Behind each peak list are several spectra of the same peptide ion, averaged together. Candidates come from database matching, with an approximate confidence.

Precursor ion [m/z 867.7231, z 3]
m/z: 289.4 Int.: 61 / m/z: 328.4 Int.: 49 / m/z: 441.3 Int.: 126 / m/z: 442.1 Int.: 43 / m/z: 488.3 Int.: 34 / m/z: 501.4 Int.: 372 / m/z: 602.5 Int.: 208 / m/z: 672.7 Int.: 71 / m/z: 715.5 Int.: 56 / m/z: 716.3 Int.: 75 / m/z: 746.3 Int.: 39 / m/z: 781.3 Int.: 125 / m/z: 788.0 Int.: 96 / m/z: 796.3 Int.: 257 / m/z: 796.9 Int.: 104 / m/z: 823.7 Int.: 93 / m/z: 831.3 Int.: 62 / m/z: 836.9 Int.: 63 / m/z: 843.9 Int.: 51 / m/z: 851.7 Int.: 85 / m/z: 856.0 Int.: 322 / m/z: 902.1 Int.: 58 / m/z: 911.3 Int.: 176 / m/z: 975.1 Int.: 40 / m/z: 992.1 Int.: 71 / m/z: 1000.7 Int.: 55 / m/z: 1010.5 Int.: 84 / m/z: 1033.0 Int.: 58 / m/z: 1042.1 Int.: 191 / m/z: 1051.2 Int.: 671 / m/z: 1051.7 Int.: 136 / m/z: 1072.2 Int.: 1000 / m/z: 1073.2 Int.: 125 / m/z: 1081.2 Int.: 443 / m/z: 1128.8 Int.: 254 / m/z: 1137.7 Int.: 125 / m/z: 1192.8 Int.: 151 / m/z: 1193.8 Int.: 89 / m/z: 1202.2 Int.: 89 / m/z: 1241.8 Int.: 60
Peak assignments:
y2: 289.4
b3: 328.4
b4: 441.3
b4 M+1: 442.1
y4: 501.4
y5: 602.5
y6: 716.3
y13++: 746.3
b7: 781.3
y14++: 796.3
y15-H2O++ or y15-NH3++: 851.7
y16-H2O++: 902.1
y16++: 911.3
b18++: 1000.7
b9: 1010.5
b19-H2O++: 1042.1
b19++: 1051.2
y19-H2O++: 1072.2
y19++: 1081.2
y20-H2O++ or y20-NH3++: 1128.8
y20++: 1137.7
y21++: 1202.2
Plausible peptides: {"VVEIPNETQTEDEQDGTNTPDNR": "99%"}
Modifications: none; Formula: C104H165N31O47; Theoretical neutral mass: 2600.1474 Da; Intensity explained: 73%; Backbone bonds with an ion: 10 of 22; Protein match: Uncharacterized ubiquitin-like protein C1E8.02 (SPBC1E8.02, O42967); Species: Schizosaccharomyces pombe; Residues the ladder does not order: P5-E7, T8-Q9, E11-T17, P20-D21, N22-R23

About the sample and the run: The material is from Schizosaccharomyces pombe. The experiment used CID for fragmentation. The fragment scans are low resolution (about ±0.5 m/z).